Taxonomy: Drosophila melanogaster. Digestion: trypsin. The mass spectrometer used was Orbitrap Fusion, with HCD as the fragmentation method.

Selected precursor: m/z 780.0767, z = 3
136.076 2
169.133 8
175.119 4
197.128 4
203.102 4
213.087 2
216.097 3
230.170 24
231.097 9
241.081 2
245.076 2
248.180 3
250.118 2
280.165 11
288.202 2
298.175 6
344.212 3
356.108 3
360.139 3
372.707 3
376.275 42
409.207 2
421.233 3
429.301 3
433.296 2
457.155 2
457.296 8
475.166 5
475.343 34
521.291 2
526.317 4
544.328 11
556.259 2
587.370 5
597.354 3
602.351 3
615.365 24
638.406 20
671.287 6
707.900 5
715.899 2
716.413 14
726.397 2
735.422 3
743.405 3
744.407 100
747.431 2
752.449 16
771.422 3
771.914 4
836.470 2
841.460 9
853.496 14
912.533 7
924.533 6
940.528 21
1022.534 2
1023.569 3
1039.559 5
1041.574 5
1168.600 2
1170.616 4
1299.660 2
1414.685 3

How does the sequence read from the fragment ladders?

For precursor m/z 780.0767 and charge 3+: neutral mass 2337.208 Da.

Reading the y ions from the C-terminus, with water plus a proton (19.018) as the start:
y1 376.275: +357.257 = K(+229.16)
y2 475.343: +99.068 = V
y3 638.406: +163.063 = Y
y4 752.449: +114.043 = N
y5 853.496: +101.047 = T
y6 924.533: +71.037 = A
y7 1039.559: +115.026 = D
y8 1168.600: +129.041 = E
End of the y ladder to MH+: 1169.62 = an unread stretch

From a start of one proton (1.007), the b ions read from the N-terminal end:
b? 344.212: +343.205 = a mass that would fit N, or G + G, after taking off the terminal +229.16
b? 457.296: +113.084 = L/I
b? 544.328: +87.032 = S
b? 615.365: +71.037 = A
b? 744.407: +129.042 = E
b? 841.460: +97.053 = P
b? 940.528: +99.068 = V
b? 1041.574: +101.046 = T
b? 1170.616: +129.042 = E
b? 1299.660: +129.044 = E
b? 1414.685: +115.025 = D

Partial sequence: [343.205 Da]LSAEPVTEEDATNYVK(+229.16). L = Leu or Ile.

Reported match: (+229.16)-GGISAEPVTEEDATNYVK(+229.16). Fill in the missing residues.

343.205 = (+229.16)-GG (calculated 343.206)
The whole peptide comes to 2337.211 Da, against 2337.208 measured.

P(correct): 99%
Peak labels: imm Y at 136.076; int(PV-CO) at 169.133; int(PV) at 197.128; int(TE-CO) at 203.102; int(TE-H2O) at 213.087; int(TN) at 216.097; intact tag at 230.170; int(TE) at 231.097; int(ED) at 245.076; int(PVT-H2O) at 280.165; int(PVT) at 298.175; b2 at 344.212; int(TEE) at 360.139; y1 at 376.275; a3 at 429.301; b3 at 457.296; int(TEED) at 475.166; y2 at 475.343; b4-H2O at 526.317; b4 at 544.328; int(PVTEE) at 556.259; a5 at 587.370; b5-H2O at 597.354; b5 at 615.365; y3 at 638.406; int(PVTEED) at 671.287; a6 at 716.413; b6-H2O at 726.397; y4-NH3 at 735.422; b6 at 744.407; y4 at 752.449; y5-NH3 at 836.470; b7 at 841.460; y5 at 853.496; a8 at 912.533; y6 at 924.533; b8 at 940.528; y7-NH3 at 1022.534; b9-H2O at 1023.569; y7 at 1039.559; b9 at 1041.574; y8 at 1168.600; b10 at 1170.616; b11 at 1299.660; b12 at 1414.685